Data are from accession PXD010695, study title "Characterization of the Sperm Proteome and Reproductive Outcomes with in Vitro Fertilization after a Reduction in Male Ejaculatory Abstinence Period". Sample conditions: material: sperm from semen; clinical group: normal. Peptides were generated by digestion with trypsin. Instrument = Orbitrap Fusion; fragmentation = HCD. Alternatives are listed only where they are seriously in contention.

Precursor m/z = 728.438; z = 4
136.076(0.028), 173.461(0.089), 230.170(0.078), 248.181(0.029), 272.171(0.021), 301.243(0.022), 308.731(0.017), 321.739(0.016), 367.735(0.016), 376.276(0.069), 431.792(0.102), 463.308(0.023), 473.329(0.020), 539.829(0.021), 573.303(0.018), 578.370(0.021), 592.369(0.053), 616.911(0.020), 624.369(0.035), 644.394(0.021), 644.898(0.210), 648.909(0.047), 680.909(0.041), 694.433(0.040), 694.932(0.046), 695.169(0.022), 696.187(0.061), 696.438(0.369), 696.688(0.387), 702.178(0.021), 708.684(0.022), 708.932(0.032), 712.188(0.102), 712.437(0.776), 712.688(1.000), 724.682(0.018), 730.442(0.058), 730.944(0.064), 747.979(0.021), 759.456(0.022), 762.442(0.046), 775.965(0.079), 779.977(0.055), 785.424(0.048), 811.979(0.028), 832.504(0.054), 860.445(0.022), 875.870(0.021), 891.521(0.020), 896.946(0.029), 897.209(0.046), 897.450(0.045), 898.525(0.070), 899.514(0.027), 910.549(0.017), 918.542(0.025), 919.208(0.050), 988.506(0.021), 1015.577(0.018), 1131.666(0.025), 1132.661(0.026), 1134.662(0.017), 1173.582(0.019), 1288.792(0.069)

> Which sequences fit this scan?
#1 [+229.1629]-M[+15.9949]K[+229.1629]PLM[+15.9949]GVIYVPLTDK[+229.1629]EK[+229.1629] - 99%

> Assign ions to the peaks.
712.69 is parent-64^4 M+1, 712.44 is parent-64^4, 644.90 is y7^2, 431.79 is y3^2, 775.97 is y9^2, 230.17 is cleaved tag, 1288.79 is y7, 376.28 is y1, 832.50 is y10^2, 762.44 is b9^2, 694.93 is y8^2 M+1, 680.91 is b8^2, 694.43 is y8^2, 624.37 is b7^2, 811.98 is b10^2, 136.08 is immonium Y, 539.83 is y5^2, 910.55 is y12^2, 367.74 is b2^2
Probable co-eluting peptide: [+229.1629]-EESPLLIGQQSTVSDVPR/3 at m/z 728.73, with 272.17 is y2, 573.30 is y5, 785.42 is b5, 860.45 is y8, 988.51 is y9, 1173.58 is y11